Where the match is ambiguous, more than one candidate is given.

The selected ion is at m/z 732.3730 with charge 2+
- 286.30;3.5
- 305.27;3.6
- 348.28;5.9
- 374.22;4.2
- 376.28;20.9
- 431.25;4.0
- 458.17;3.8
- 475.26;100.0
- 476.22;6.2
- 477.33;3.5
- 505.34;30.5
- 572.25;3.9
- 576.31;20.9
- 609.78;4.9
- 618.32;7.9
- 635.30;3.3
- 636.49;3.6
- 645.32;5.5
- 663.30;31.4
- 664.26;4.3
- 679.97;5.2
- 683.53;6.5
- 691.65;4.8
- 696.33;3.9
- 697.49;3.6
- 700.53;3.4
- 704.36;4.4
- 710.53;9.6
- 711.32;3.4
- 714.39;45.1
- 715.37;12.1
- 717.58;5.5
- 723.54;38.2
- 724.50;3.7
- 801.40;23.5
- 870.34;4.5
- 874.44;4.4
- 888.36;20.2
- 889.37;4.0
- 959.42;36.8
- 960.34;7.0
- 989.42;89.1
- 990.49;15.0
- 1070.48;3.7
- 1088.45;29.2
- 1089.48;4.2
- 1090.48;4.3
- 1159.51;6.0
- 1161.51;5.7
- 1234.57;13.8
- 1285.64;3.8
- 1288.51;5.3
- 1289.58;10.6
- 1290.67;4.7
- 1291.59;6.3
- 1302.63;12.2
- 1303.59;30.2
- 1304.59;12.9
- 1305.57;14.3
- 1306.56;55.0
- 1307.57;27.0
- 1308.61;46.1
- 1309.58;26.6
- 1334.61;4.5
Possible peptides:
#1 [TMTpro]-AEASPNDTAGAR [almost certain, 99%]
Mods: a TMTpro tag on the N-terminus
Elemental formula: C53[13C]7H99N17[15N]2O23
Precursor mass error: -1.5 ppm
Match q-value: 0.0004
Precursor neutral mass: 1462.731 Da
Residues the ladder does not order: G10-A11
Labelled peaks:
- 286.30;3.5 (?)
- 305.27;3.6 (?)
- 348.28;5.9 (a1)
- 374.22;4.2 (y4)
- 376.28;20.9 (b1)
- 431.25;4.0 (?)
- 458.17;3.8 (y5-NH3)
- 475.26;100.0 (y5)
- 476.22;6.2 (y5 iso1)
- 477.33;3.5 (?)
- 505.34;30.5 (b2)
- 572.25;3.9 (y6-H2O)
- 576.31;20.9 (b3)
- 609.78;4.9 (?)
- 618.32;7.9 (?)
- 635.30;3.3 (a4)
- 636.49;3.6 (?)
- 645.32;5.5 (b4-H2O)
- 663.30;31.4 (b4)
- 664.26;4.3 (b4 iso1)
- 679.97;5.2 (?)
- 683.53;6.5 (?)
- 691.65;4.8 (?)
- 696.33;3.9 (?)
- 697.49;3.6 (?)
- 700.53;3.4 (?)
- 704.36;4.4 (y7)
- 710.53;9.6 (?)
- 711.32;3.4 (?)
- 714.39;45.1 (?)
- 715.37;12.1 (?)
- 717.58;5.5 (?)
- 723.54;38.2 (prec-H2O^2)
- 724.50;3.7 (?)
- 801.40;23.5 (y8)
- 870.34;4.5 (y9-H2O)
- 874.44;4.4 (b6)
- 888.36;20.2 (y9)
- 889.37;4.0 (y9 iso1)
- 959.42;36.8 (y10)
- 960.34;7.0 (y10 iso1)
- 989.42;89.1 (b7)
- 990.49;15.0 (b7 iso1)
- 1070.48;3.7 (y11-H2O)
- 1088.45;29.2 (y11)
- 1089.48;4.2 (y11 iso1)
- 1090.48;4.3 (b8)
- 1159.51;6.0 (?)
- 1161.51;5.7 (b9)
- 1234.57;13.8 (?)
- 1285.64;3.8 (?)
- 1288.51;5.3 (?)
- 1289.58;10.6 (b11)
- 1290.67;4.7 (b11 iso1)
- 1291.59;6.3 (?)
- 1302.63;12.2 (?)
- 1303.59;30.2 (?)
- 1304.59;12.9 (?)
- 1305.57;14.3 (?)
- 1306.56;55.0 (?)
- 1307.57;27.0 (?)
- 1308.61;46.1 (?)
- 1309.58;26.6 (?)
- 1334.61;4.5 (?)

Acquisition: The material is from Homo sapiens. Sample conditions: strain: HEK293; material: streptavidin pulldown of cell lysate; extract: biotinylated proteins (BASU proximity labelling, streptavidin enrichment); mixed conditions: ZIKV sfRNA-BoxB or control RNA motif, Zika virus or mock infection. Protein digestion was performed with trypsin. Spectra from Q Exactive HF, fragmentation method CID. Low-resolution MS/MS; allow 0.5 m/z on fragment masses.